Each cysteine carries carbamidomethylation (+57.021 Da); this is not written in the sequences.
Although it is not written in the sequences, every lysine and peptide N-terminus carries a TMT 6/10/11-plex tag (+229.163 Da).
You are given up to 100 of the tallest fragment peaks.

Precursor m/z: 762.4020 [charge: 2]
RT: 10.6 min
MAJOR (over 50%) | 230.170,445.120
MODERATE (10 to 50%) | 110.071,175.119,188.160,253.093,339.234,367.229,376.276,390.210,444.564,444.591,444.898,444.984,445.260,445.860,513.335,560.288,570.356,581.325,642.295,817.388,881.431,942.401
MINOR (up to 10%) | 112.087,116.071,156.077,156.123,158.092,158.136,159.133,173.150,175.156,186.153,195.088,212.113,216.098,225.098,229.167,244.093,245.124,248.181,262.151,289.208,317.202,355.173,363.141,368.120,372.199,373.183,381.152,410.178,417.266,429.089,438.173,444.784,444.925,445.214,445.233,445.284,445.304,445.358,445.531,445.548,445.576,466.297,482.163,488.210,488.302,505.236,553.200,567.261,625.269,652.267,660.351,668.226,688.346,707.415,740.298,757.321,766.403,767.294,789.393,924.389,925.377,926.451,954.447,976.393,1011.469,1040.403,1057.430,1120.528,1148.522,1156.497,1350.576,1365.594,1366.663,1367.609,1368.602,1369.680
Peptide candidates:
  SQDQEHGHK (near certain)
Monoisotopic mass: 1522.7894 Da
Error: +0.0 ppm
Intensity explained: 30%
Cleavages seen: 8 of 8
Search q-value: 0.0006
Residues the ladder does not order: none
Ions assigned:
376.276 → y1
513.335 → y2
570.356 → y3
707.415 → y4
317.202 → b1
445.260 → b2
560.288 → b3
688.346 → b4
817.388 → b5
954.447 → b6
1011.469 → b7
1148.522 → b8
289.208 → a1
417.266 → a2
660.351 → a4
789.393 → a5
926.451 → a6
1120.528 → a8
110.071 → immonium H
230.170 → tag ion

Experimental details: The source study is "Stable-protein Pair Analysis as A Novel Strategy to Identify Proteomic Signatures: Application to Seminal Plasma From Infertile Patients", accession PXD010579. Sample organism: Homo sapiens. The study sought seminal plasma proteome signatures of infertile men grouped by semen parameters (normozoospermic, asthenozoospermic, oligozoospermic, azoospermic; 4 each). It used TMT 10-plex quantification in two multiplex pools, each with 8 patient samples plus a pooled internal control, and analysed stable-protein pairs. The single deposited run is one multiplexed pool mixing several patient groups. Conditions of this sample: material: seminal plasma. The protease here was trypsin. The measurements used LTQ Orbitrap Velos as the mass spectrometer and HCD for fragmentation.